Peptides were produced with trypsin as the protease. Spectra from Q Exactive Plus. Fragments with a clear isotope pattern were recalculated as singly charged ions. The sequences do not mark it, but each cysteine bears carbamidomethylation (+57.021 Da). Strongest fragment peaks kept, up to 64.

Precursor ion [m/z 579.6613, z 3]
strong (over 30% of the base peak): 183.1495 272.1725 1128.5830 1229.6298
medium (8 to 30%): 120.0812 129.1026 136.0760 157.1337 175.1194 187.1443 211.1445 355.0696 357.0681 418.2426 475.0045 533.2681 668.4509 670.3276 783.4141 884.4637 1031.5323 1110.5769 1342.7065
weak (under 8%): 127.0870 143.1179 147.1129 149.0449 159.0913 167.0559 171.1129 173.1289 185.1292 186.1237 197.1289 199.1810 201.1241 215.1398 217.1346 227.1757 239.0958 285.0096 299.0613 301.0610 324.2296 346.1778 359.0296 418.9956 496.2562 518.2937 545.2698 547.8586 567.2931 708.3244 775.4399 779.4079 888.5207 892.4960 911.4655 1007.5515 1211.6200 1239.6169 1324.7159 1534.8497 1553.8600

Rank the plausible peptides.
ALPLLTPFTLHDGSVR
Probability correct: 0.99

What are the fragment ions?
120.0812	F immonium
157.1337	a2
175.1194	y1
183.1495	internal LP-CO
185.1292	b2
187.1443	internal LT-CO
197.1289	internal LT-H2O
199.1810	internal LL-CO
211.1445	internal LP
215.1398	internal LT
227.1757	internal LL
324.2296	internal LPL
346.1778	internal TPF
418.2426	y4
533.2681	y5
670.3276	y6
783.4141	y7
884.4637	y8
1031.5323	y9
1110.5769	y10-H2O
1128.5830	y10
1211.6200	y11-H2O
1229.6298	y11
1324.7159	y12-H2O
1342.7065	y12
1534.8497	y14-H2O

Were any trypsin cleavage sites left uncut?
No.

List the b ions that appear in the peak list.
b2.

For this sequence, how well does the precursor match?
Taking 579.6613 as the calculated m/z, the error equals 0.0 ppm.

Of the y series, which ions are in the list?
y1, y4, y5, y6, y7, y8, y9, y10, y11 and y12.